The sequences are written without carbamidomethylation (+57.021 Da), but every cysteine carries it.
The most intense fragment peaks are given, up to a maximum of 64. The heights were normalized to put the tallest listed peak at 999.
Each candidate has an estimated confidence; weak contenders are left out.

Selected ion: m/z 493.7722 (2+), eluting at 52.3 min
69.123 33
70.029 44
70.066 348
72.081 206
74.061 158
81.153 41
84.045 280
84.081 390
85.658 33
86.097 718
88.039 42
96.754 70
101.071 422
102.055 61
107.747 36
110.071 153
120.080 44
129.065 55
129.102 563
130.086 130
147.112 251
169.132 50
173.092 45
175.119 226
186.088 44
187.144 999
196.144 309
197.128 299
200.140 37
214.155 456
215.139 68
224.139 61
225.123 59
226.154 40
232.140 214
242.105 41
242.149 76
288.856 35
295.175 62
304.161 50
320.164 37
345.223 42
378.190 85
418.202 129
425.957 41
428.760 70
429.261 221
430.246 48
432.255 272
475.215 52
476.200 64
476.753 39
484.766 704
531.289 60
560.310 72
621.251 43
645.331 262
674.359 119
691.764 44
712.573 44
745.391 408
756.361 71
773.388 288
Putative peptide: QIANQSIGR (confidence 99%)
Monoisotopic mass: 985.5305 Da | Mass error: -0.7 ppm | Cleavages seen: 7 of 8 | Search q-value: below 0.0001 | Precursor neutral mass: 985.530 Da
Annotated peaks:
175.119: y1
232.140: y2
345.223: y3
432.255: y4
560.310: y5
674.359: y6
745.391: y7
242.149: b2
224.139: b2-H2O
225.123: b2-NH3
295.175: b3-H2O
101.071: a1
214.155: a2
484.766: precursor-H2O²⁺
84.045: imm. Q-NH3
86.097: imm. L/I
Probably mixed in: TLQNINER [z=2] - b2 215.139, y2 304.161, y3 418.202, y4 531.289, y5 645.331, y6 773.388

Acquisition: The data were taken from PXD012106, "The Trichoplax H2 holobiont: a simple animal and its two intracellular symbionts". Sample species: Trichoplax sp. H2. Sample details: material: whole animals. The enzyme used for digestion was trypsin. Measured on Q Exactive (HCD).